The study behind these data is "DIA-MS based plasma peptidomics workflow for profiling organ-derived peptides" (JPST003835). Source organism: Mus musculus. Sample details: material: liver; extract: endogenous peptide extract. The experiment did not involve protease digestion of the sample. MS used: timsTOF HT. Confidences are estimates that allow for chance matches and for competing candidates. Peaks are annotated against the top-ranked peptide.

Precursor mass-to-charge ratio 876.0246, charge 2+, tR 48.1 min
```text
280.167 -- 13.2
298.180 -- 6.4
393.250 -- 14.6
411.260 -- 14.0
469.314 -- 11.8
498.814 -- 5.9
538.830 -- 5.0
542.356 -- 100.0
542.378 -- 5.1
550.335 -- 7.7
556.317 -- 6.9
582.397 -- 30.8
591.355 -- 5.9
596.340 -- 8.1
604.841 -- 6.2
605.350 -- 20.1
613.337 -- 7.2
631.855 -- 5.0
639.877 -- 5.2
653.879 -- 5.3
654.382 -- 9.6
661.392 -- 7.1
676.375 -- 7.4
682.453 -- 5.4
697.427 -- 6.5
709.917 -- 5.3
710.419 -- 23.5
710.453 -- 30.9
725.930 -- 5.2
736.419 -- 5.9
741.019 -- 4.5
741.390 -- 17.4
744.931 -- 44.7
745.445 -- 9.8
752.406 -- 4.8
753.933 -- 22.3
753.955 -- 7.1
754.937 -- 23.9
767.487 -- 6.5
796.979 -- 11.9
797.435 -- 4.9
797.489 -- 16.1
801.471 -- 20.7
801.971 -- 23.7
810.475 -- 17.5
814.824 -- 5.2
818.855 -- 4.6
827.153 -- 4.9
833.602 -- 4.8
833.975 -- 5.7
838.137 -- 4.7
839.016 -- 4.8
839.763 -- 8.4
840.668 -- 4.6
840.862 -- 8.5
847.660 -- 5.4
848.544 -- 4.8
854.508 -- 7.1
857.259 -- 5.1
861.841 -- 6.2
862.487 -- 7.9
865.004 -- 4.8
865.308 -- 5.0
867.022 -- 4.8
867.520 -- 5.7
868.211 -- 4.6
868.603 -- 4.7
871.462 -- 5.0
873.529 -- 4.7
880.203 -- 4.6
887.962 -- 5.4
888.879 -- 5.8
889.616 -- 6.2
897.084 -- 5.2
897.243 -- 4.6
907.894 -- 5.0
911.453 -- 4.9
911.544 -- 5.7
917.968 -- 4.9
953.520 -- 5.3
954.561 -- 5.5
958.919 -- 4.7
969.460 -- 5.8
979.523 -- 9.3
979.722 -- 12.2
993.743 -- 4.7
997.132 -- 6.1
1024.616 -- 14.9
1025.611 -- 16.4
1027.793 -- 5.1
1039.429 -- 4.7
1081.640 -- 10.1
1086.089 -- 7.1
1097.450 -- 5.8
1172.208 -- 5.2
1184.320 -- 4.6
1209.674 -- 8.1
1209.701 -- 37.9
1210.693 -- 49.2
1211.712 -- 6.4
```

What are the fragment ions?
PLSL internal at 411.260; b5 at 469.314; y5 at 542.356; b6 at 582.397; b14-H2O++ at 596.340; b14++ at 605.350; b15++ at 653.879; b16++ at 710.419; b8 at 710.453; b17-H2O++ at 744.931; b17++ at 753.933; b9 at 797.489; b18-H2O++ at 801.471; b18-NH3++ at 801.971; b18++ at 810.475; b10 at 854.508; parent-H2O++ at 867.022; parent-NH3++ at 867.520; y10 at 954.561; b12 at 1024.616; b12 iso1 at 1025.611; b13 at 1081.640; b14 at 1209.701

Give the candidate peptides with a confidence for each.
AKVAVLGASGGIGQPLSLL
Posterior probability: 99%
Competing matches: none close

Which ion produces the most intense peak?
The ion observed at m/z 542.356 is y5. It represents the last 5 residues (PLSLL), charge 1+.

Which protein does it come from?
Malate dehydrogenase, mitochondrial (Mdh2, P08249), residues 25 to 43.

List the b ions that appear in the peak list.
b5, b6, b8, b9, b10, b12, b13, b14, b15, b16, b17 and b18.